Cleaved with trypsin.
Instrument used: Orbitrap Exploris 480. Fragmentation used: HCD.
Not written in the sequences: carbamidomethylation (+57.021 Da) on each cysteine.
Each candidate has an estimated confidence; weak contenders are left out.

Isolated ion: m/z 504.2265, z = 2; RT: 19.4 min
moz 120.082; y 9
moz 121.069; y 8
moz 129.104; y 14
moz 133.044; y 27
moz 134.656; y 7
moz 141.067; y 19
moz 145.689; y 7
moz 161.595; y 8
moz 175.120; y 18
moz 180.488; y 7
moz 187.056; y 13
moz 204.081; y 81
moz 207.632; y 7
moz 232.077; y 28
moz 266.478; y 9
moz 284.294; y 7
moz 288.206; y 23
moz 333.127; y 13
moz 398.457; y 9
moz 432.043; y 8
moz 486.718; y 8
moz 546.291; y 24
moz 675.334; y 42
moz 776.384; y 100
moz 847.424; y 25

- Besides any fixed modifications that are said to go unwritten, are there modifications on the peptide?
  No, none.

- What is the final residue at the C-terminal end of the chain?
  R (arginine).

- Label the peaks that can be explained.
  y1 175.12
y2 288.21
y4 546.29
y5 675.33
y6 776.38
y7 847.42
b2 232.08
b3 333.13
a1 133.04
a2 204.08

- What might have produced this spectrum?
    CATEEELR: 99%